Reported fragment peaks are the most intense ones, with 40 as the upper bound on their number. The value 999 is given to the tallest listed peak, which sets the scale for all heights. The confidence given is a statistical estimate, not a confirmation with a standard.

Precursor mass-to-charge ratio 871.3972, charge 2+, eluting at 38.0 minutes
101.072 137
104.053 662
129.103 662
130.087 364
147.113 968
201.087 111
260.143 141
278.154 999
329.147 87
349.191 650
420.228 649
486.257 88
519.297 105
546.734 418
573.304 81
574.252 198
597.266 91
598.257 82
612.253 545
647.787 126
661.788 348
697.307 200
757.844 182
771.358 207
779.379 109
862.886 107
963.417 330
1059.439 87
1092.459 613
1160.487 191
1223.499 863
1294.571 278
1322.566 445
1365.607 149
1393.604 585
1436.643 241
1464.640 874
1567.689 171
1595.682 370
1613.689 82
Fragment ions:
* 278.154 = y2
* 147.113 = y1
* 1464.640 = b13
* 1223.499 = b10
* 104.053 = immonium M
* 129.103 = y1-18
* 349.191 = y3
* 420.228 = y4
* 1092.459 = b9
* 1393.604 = b12
* 612.253 = b10^2+
* 1322.566 = b11
* 546.734 = b9^2+
* 1595.682 = b14
* 130.087 = y1-17
* 661.788 = b11^2+
* 963.417 = b8
* 1294.571 = a11
* 1436.643 = a13
* 771.358 = y13^2+
* 697.307 = b12^2+
* 1567.689 = a14
* 1365.607 = a12
* 260.143 = y2-18
* 101.072 = immonium Q
* 201.087 = b2
* 779.379 = y7
* 862.886 = precursor-17^2+
* 519.297 = y5
* 329.147 = b3
Ranking:
- AEQAERYDEMVAAMK | near certain
Mods: none | Chemical formula: C72H116N20O26S2 | Calculated mass: 1740.7811 Da | Matched intensity: 91% | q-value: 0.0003 | Specificity: one end was not made by the enzyme

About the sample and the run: The biological source of the sample is Actinia fragacea. Sample conditions: extract: SDT buffer protein extract, trypsin digest. The proteins had been digested by trypsin. Fragmentation: HCD; instrument: Q Exactive HF.